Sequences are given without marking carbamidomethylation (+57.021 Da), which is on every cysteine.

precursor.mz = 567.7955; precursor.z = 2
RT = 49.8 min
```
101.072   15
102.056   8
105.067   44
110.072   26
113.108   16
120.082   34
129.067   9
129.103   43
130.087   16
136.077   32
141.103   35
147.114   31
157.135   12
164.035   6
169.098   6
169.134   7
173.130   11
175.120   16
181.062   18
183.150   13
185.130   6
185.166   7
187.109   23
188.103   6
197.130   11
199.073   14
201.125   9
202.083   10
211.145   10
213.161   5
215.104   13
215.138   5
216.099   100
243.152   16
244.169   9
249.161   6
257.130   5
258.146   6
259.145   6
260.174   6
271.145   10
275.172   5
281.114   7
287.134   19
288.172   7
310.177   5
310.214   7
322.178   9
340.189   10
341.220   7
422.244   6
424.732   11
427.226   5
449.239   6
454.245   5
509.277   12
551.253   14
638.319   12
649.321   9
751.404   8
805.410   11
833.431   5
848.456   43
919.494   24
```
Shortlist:
1. SQAPLESFQK (0.99)
Modified residues: none | Chemical formula: C50H79N13O17 | Theoretical neutral mass: 1133.5717 Da | Bonds covered: 8 of 9 | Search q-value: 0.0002 | Source protein: Fma1p (FMA1, A0A1D8PDA4) | Protein positions: 36-45 | Organism: Candida albicans | Precursor neutral mass: 1133.576 Da | Residues whose order the peaks leave open: S1-Q2
Annotation: imm(Q) (101.072), imm(E) (102.056), imm(F) (120.082), y1-H2O (129.103), y1-NH3 (130.087), y1 (147.114), a2 (188.103), b2-NH3 (199.073), b2 (216.099), y2-NH3 (258.146), a3 (259.145), y2 (275.172), b3 (287.134), int. PLE-H2O (322.178), int. PLE (340.189), y3 (422.244), y7++ (424.732), y4 (509.277), y5 (638.319), y6 (751.404), y7 (848.456), y8 (919.494)

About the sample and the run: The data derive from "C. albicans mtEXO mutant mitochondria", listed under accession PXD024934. Sample origin: Candida albicans. Conditions of this sample: material: isolated mitochondria; extract: FASP trypsin digest. Digested with trypsin. The instrument was LTQ Orbitrap Elite, and the fragmentation method was HCD.